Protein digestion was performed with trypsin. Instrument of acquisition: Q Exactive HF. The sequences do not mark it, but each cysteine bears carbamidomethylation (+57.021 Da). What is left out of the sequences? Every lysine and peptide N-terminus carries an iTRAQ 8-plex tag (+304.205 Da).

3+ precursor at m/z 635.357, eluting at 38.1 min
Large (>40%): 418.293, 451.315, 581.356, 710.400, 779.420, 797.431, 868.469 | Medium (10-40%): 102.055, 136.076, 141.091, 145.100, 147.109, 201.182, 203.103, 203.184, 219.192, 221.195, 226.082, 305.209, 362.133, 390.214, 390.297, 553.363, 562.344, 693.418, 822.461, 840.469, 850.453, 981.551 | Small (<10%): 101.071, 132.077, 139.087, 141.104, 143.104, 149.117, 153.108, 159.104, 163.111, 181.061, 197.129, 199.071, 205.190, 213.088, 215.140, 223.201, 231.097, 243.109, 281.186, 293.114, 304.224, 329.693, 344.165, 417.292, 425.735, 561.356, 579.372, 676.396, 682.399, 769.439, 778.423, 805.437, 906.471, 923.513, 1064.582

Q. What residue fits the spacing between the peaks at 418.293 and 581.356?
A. The residue mass of tyrosine (Y) is 163.063, which matches the gap of 163.063.

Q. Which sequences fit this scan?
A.
1) LYESALTENQK (99%)

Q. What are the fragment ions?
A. 101.071 (immonium Q); 102.055 (immonium E); 136.076 (immonium Y); 197.129 (internal LT-H2O); 203.103 (internal TE-CO); 215.140 (internal LT); 231.097 (internal TE); 243.109 (internal NQ); 293.114 (internal YE); 305.209 (cleaved tag); 390.297 (a1); 418.293 (b1); 451.315 (y1); 553.363 (a2); 562.344 (y2-NH3); 579.372 (y2); 581.356 (b2); 676.396 (y3-NH3); 682.399 (a3); 693.418 (y3); 710.400 (b3); 769.439 (a4); 779.420 (b4-H2O); 797.431 (b4); 805.437 (y4-NH3); 822.461 (y4); 840.469 (a5); 850.453 (b5-H2O); 868.469 (b5); 906.471 (y5-NH3); 923.513 (y5); 981.551 (b6); 1064.582 (b7-H2O)

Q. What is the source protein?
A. Protein phosphatase 1 regulatory subunit (PPP1R12B, A0A452EFR2), residues 887 to 897; the same sequence is also encoded elsewhere (other genes: 1).

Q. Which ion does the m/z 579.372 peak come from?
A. Peak at m/z 579.372, assigned y2: the last 2 residues (QK), charge 1+.

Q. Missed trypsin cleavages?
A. No missed sites.